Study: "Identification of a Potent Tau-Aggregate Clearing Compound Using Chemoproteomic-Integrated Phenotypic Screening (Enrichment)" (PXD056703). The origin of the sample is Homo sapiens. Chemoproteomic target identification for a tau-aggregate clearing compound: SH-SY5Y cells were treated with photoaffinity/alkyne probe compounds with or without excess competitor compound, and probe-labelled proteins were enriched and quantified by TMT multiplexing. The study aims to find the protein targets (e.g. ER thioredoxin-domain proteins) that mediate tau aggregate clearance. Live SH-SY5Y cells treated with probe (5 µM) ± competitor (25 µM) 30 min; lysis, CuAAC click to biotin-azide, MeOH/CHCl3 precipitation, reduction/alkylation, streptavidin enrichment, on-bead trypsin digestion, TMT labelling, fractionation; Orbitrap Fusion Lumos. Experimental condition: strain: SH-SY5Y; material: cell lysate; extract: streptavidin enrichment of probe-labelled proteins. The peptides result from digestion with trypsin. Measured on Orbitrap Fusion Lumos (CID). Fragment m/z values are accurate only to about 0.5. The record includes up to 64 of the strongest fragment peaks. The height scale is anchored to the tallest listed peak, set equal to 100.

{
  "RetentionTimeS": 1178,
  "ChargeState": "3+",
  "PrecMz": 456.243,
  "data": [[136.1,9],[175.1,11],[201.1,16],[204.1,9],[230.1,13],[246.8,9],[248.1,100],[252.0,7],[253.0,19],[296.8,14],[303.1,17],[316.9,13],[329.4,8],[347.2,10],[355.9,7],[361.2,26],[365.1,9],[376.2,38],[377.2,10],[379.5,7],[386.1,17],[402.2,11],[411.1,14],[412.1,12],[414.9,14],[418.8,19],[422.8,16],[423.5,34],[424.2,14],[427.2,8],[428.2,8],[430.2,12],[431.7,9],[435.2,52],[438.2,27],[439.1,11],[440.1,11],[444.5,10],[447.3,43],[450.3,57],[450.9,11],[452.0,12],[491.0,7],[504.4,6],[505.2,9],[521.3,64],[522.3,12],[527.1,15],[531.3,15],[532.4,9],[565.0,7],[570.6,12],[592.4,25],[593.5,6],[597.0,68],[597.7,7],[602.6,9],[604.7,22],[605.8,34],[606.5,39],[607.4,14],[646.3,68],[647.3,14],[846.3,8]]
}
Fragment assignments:
175.1: y1 +R
303.1: y2 +Q
402.2: y3 +V
531.3: y4 +E
646.3: y5 +D
846.3: y7 +AE
423.5: y7^2
602.6: y8^2 +K[TMT6plex]
521.3: b2 +YK[TMT6plex]
592.4: b3 +A
296.8: b3^2
361.2: b4^2 +E
418.8: b5^2 +D
597.0: b8^2 +EVQ
450.3: p-18^3
522.3: b2 iso1
593.5: b3 iso1
647.3: y5 iso1
Plausible peptides:
1) YK[TMT6plex]AEDEVQR (prob. 0.99)
Elemental formula: C56[13C]4H96N15[15N]O20; Calculated mass: 1365.7091 Da; Share of listed intensity explained: 38%; Cleavages seen: 8 of 8; Neutral mass: 1365.707 Da